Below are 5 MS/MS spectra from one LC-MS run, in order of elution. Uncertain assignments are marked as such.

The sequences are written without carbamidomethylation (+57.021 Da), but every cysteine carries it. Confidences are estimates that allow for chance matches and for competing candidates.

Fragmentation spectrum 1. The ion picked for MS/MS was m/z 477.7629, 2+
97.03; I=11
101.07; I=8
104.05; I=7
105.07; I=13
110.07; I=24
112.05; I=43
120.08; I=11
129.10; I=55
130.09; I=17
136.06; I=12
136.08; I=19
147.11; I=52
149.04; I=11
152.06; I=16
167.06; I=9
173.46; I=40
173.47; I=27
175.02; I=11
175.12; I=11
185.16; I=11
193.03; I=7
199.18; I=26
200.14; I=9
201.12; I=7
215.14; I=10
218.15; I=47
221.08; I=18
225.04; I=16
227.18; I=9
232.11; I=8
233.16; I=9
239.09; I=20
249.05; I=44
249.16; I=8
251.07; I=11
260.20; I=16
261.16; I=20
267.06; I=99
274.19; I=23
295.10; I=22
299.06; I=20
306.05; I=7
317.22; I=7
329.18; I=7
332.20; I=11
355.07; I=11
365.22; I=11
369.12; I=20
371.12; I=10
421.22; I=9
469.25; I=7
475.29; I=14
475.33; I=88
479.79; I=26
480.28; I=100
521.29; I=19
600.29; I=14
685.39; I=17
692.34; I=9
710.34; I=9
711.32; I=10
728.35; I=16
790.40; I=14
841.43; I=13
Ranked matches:
* ILQMHANK (possible, 50%)
* LLQMHANK (possible, 50%)
Leucine and isoleucine cannot be told apart here.
Precursor neutral mass: 953.511 Da
Assigned peaks for the leading candidate:
  147.11 y(1)+
  261.16 y(2)+
  332.20 y(3)+
  469.25 y(4)+
  600.29 y(5)+
  728.35 y(6)+
  841.43 y(7)+
  421.22 y(7)++
  227.18 b(2)+
  129.10 y(1)-H2O+
  130.09 y(1)-NH3+
  711.32 y(6)-NH3+
  790.40 b(7)-H2O+
  199.18 a(2)+
  101.07 Imm-Q
  104.05 Imm-M
  110.07 Imm-H

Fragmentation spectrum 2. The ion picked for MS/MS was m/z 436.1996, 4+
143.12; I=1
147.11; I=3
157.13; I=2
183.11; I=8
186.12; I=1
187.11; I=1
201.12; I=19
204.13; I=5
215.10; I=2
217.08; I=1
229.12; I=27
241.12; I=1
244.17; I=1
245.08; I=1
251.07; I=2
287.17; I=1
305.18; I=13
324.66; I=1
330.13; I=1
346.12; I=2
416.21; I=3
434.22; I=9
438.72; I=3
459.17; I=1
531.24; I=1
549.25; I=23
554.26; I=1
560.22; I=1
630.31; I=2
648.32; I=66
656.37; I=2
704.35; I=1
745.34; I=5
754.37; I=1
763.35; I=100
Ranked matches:
* YWM(+15.99)HGEFLLDETGK (probable, 90%)
Bonds covered: 5 of 13 | Precursor neutral mass: 1740.769 Da
Assigned peaks:
  147.11 y(1)+
  204.13 y(2)+
  305.18 y(3)+
  434.22 y(4)+
  549.25 y(5)+
  186.12 y(2)-H2O+
  187.11 y(2)-NH3+
  287.17 y(3)-H2O+
  416.21 y(4)-H2O+
  531.24 y(5)-H2O+

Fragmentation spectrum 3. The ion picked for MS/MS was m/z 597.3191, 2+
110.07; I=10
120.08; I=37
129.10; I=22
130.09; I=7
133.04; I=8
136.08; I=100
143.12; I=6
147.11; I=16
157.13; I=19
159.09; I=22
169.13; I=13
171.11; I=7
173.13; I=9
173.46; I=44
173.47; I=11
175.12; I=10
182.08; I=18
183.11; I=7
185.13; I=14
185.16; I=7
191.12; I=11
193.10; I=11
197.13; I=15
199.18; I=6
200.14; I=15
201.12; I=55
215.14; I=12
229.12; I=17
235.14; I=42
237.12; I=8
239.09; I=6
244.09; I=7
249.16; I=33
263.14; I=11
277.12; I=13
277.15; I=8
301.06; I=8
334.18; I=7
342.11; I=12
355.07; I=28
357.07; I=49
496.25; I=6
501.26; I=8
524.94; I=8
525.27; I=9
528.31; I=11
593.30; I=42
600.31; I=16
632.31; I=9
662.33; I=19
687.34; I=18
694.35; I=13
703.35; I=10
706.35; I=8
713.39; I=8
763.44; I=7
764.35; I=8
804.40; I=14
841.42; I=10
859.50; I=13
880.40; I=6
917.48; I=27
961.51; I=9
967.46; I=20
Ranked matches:
* IYGFLGPNGAGK (possible, 45%)
* IYGFIGPNGAGK (possible, 45%)
Leucine and isoleucine cannot be told apart here.
Precursor neutral mass: 1192.624 Da
Assigned peaks for the leading candidate:
  147.11 y(1)+
  600.31 y(7)+
  713.39 y(8)+
  917.48 y(10)+
  277.15 b(2)+
  334.18 b(3)+
  129.10 y(1)-H2O+
  130.09 y(1)-NH3+
  249.16 a(2)+
  120.08 Imm-F
  136.08 Imm-Y

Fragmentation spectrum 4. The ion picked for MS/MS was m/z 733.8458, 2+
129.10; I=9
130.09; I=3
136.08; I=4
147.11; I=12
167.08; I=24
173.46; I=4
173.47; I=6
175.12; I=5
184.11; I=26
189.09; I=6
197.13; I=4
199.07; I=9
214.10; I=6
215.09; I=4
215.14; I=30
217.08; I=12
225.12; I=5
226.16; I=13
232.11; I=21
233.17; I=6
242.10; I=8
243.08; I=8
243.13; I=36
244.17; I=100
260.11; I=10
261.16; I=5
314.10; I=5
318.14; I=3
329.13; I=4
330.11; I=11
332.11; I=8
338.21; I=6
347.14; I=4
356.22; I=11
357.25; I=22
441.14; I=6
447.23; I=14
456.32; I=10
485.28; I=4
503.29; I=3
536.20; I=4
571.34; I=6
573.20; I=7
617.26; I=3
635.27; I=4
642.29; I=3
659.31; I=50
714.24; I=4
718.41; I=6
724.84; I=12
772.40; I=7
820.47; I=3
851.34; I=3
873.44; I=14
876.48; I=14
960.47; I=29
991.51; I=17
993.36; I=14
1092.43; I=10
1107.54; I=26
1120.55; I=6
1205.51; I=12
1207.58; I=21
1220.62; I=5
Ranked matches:
* QMSEDGTFDVLPK (confident, 99%)
Bonds covered: 10 of 12 | Precursor neutral mass: 1465.677 Da
Assigned peaks:
  147.11 y(1)+
  244.17 y(2)+
  357.25 y(3)+
  456.32 y(4)+
  571.34 y(5)+
  718.41 y(6)+
  876.48 y(8)+
  991.51 y(9)+
  1120.55 y(10)+
  1207.58 y(11)+
  260.11 b(2)+
  347.14 b(3)+
  129.10 y(1)-H2O+
  130.09 y(1)-NH3+
  226.16 y(2)-H2O+
  242.10 b(2)-H2O+
  243.08 b(2)-NH3+
  329.13 b(3)-H2O+
  330.11 b(3)-NH3+
  573.20 b(5)-H2O+
  993.36 b(9)-H2O+
  1092.43 b(10)-H2O+
  1205.51 b(11)-H2O+
  232.11 a(2)+
  724.84 parent-H2O++
  189.09 internal-SE-CO
  199.07 internal-SE-H2O
  217.08 internal-SE
  314.10 internal-SED-H2O
  332.11 internal-SED

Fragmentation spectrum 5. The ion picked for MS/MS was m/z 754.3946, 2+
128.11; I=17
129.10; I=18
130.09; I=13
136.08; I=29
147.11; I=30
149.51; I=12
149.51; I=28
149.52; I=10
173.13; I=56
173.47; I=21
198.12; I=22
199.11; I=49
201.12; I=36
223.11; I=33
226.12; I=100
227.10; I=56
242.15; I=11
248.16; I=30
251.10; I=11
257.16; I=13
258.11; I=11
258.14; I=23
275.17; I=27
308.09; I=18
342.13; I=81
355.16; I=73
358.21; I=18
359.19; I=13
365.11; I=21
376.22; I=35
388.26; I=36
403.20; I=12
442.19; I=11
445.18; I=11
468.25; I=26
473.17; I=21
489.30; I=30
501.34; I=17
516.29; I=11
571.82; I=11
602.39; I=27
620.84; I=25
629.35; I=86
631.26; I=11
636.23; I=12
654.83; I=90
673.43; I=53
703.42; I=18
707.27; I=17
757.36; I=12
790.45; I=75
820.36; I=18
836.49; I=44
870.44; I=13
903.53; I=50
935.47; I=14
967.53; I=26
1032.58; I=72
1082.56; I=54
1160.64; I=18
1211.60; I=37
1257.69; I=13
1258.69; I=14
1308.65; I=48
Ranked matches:
* YSPQEISAMILQK (confident, 99%)
Bonds covered: 10 of 12 | Precursor neutral mass: 1506.775 Da
Assigned peaks:
  147.11 y(1)+
  275.17 y(2)+
  388.26 y(3)+
  501.34 y(4)+
  703.42 y(6)+
  790.45 y(7)+
  903.53 y(8)+
  1032.58 y(9)+
  1160.64 y(10)+
  1257.69 y(11)+
  629.35 y(11)++
  251.10 b(2)+
  129.10 y(1)-H2O+
  130.09 y(1)-NH3+
  257.16 y(2)-H2O+
  258.14 y(2)-NH3+
  571.82 y(10)-H2O++
  620.84 y(11)-NH3++
  223.11 a(2)+
  355.16 internal-PQE
  403.20 internal-ISAM
  442.19 internal-SPQE
  468.25 internal-PQEI
  136.08 Imm-Y
  1258.69 y(11)+ isotope
Likely co-fragmented peptide: VTPEDMYALIQTK [z=2] - b(2)+ 201.12, y(2)+ 248.16, y(3)+ 376.22, y(4)+ 489.30, y(5)+ 602.39, y(6)+ 673.43, y(7)+ 836.49, y(8)+ 967.53, y(9)+ 1082.56, y(10)+ 1211.60, y(11)+ 1308.65

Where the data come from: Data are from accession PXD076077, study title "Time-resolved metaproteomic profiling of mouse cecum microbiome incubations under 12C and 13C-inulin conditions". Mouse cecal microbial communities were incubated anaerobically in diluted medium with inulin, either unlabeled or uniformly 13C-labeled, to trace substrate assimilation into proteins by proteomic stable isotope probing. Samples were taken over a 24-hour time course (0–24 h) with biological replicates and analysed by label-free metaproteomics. Cleaved with trypsin. Instrument: Orbitrap Fusion, HCD.